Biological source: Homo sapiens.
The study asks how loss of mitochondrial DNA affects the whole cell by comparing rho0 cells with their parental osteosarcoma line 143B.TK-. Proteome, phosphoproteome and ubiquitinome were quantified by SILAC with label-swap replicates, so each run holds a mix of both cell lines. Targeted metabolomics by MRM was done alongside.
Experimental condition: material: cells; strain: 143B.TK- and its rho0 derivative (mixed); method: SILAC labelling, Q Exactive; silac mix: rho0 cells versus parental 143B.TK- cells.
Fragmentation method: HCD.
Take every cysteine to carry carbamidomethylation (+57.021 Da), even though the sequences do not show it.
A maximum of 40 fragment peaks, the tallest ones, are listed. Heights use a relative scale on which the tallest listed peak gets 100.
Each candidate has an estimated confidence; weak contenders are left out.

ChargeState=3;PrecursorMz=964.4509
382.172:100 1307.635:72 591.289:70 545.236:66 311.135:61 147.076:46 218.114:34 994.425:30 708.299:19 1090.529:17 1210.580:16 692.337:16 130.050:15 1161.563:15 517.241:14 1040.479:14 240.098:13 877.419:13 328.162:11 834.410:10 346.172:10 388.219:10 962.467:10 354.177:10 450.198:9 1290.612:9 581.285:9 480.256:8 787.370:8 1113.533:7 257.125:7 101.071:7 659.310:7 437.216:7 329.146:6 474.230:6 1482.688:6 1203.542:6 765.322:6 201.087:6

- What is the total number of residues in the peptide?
  Residue count: 28.

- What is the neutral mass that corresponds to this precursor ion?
  The value is 2890.331 Da, the product of (m/z − 1.00728) and 3.

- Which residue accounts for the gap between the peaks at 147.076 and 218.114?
  The step is 71.038; alanine (A) has residue mass 71.037 and matches it.

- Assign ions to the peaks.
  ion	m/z
y1	147.076
y2	218.114
y3	346.172
y4	474.230
y6	659.310
y7	787.370
y10	1113.533
y11	1210.580
y12	1307.635
b2	240.098
b3	311.135
b4	382.172
b5	545.236
b6	708.299
b7	765.322
b9	994.425
y1-NH3	130.050
y2-NH3	201.087
y3-H2O	328.162
y3-NH3	329.146
y12-NH3	1290.612
a4	354.177
a5	517.241
internal QQ	257.125
internal PGGPQ	437.216
internal YGQT	450.198
immonium Q	101.071

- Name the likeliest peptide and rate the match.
  [Gln->pyro-Glu]-QQAAYYGQTPGPGGPQPPPTQQGQQQAQ
Certainty: 99%

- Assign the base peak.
  Peak at m/z 382.172, assigned b4: the first 4 residues (QQAA), charge 1+.

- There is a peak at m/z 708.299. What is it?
  Ion: b6. m/z: 708.299. Corresponds to the first 6 residues (QQAAYY), charge 1+.